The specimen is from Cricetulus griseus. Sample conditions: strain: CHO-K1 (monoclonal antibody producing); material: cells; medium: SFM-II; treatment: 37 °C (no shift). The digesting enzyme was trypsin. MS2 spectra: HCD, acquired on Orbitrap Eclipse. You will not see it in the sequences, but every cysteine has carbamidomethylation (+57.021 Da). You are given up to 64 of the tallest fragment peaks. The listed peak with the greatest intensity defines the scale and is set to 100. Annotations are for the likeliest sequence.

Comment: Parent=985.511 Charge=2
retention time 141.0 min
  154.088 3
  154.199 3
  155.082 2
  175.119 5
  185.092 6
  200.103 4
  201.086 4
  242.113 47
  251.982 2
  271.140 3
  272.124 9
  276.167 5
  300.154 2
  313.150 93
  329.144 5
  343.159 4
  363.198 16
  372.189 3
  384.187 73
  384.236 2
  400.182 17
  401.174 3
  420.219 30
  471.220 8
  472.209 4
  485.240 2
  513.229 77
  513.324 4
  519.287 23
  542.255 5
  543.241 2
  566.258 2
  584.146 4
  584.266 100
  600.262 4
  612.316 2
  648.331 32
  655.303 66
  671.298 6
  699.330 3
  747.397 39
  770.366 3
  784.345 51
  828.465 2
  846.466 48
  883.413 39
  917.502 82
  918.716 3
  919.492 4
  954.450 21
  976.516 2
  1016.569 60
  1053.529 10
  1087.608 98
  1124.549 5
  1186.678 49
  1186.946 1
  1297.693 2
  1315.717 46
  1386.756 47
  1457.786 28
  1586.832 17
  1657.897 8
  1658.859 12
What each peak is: 175.119 [y1], 276.167 [y2], 363.198 [y3], 420.219 [y4], 519.287 [y5], 648.331 [y6], 747.397 [y7], 846.466 [y8], 917.502 [y9], 1016.569 [y10], 1087.608 [y11], 1186.678 [y12], 1315.717 [y13], 1386.756 [y14], 1457.786 [y15], 1586.832 [y16], 185.092 [b2], 242.113 [b3], 313.150 [b4], 384.187 [b5], 513.229 [b6], 584.266 [b7], 655.303 [b8], 784.345 [b9], 883.413 [b10], 954.450 [b11], 1124.549 [b13], 566.258 [b7-H2O], 200.103 [int(AGA)], 201.086 [int(AE)], 271.140 [int(AGAA)], 272.124 [int(AAE)], 300.154 [int(AEV)], 329.144 [int(GAAE)], 343.159 [int(AAEA)]
Peptide: (+42.01)-AAGAAEAAEVAVAVVEVGSTR
Certainty: secure, 99%
Runners-up: nothing close
Molecular formula: C83H140N24O31 | Monoisotopic mass: 1969.0116 Da | Explained intensity: 91% | Cleavages seen: 19 of 20 | Source protein: Glutaredoxin-3 (Glrx3, A0A8C2MFP7) | Residues: 2-22 | Neutral mass: 1969.007 Da